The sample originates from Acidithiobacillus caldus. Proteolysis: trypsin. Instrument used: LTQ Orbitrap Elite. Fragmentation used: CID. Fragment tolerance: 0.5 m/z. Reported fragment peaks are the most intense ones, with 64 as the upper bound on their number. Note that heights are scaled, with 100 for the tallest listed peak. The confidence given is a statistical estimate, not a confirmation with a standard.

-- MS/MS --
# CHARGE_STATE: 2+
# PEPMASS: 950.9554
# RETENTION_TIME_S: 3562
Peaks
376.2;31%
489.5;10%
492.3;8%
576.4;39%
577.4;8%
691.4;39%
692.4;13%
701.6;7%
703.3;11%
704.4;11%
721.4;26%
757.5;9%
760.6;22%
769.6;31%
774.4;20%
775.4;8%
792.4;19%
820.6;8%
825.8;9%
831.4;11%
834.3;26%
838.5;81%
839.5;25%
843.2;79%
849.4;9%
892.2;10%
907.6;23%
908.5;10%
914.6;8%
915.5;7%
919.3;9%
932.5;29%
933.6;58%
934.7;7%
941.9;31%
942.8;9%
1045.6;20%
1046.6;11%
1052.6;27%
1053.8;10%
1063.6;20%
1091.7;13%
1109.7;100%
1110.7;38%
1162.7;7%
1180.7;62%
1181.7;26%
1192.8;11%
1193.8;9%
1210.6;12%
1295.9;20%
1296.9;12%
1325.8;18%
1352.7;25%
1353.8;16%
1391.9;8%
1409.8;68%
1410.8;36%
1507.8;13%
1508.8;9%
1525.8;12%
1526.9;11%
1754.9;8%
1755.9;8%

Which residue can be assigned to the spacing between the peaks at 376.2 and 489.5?
A difference of 113.3 is observed; it matches leucine or isoleucine (L/I), residue mass 113.1.

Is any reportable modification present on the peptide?
No, none to report.

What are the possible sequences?
TDFQGGDAGTLFDSITQK
Certainty: 99%

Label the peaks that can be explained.
y10 at 1109.7, y7 at 838.5, y16^2 at 843.2, y14 at 1409.8, y11 at 1180.7, y8-18 at 933.6, y5 at 576.4, y6 at 691.4, y10+i at 1110.7, y14+i at 1410.8, precursor-18^2 at 941.9, y15^2 at 769.6, y3 at 376.2, b10-18 at 932.5, y9 at 1052.6, y11+i at 1181.7, b7 at 721.4, y13 at 1352.7, y7+i at 839.5, y15-18^2 at 760.6, b11 at 1063.6, b8-18 at 774.4, b11-18 at 1045.6, b8 at 792.4, y13+i at 1353.8, y10-18 at 1091.7, b15-18 at 1507.8, y6+i at 692.4, b12 at 1210.6, b15 at 1525.8, b7-18 at 703.3, b15+i at 1526.9, b9-18 at 831.4, y9+i at 1053.8, y4 at 489.5, b15-18+i at 1508.8, b9 at 849.4, b4 at 492.3, b17 at 1754.9, b17+i at 1755.9, y7-18 at 820.6, y5+i at 577.4, y11-18 at 1162.7

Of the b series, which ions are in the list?
b4, b7, b8, b9, b11, b12, b15 and b17.

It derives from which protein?
Persulfide dioxygenase (pdo, A0A2P9DTT9), residues 140 to 157; number of other genes with the same peptide: 3.